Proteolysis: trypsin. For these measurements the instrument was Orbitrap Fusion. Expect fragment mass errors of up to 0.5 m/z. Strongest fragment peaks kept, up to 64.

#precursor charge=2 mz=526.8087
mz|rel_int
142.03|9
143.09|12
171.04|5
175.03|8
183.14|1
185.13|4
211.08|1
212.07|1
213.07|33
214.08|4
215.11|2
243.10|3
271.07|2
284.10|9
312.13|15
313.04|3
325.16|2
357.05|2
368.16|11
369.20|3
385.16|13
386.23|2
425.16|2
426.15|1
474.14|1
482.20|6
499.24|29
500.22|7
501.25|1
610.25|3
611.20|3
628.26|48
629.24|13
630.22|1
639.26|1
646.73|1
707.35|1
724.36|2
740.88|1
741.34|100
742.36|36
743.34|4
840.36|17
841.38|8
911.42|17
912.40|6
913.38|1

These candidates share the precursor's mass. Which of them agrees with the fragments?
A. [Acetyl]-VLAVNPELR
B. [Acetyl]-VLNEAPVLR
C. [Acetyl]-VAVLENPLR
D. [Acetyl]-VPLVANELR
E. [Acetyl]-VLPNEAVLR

Candidate C, [Acetyl]-VAVLENPLR. How many b and y ions does each candidate match? 5 for A, 5 for B, 11 for C, 3 for D and 3 for E.

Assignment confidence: near certain
Fragment assignments: 142.03: b1; 175.03: y1; 185.13: a2; 213.07: b2; 271.07: y2-NH3; 284.10: a3; 312.13: b3; 368.16: y3-NH3; 369.20: y3-NH3 isotope; 385.16: y3; 386.23: y3 isotope; 425.16: b4; 482.20: y4-NH3; 499.24: y4; 500.22: y4 isotope; 610.25: y5-H2O; 628.26: y5; 629.24: y5 isotope; 724.36: y6-NH3; 741.34: y6; 742.36: y6 isotope; 840.36: y7; 841.38: y7 isotope; 911.42: y8; 912.40: y8 isotope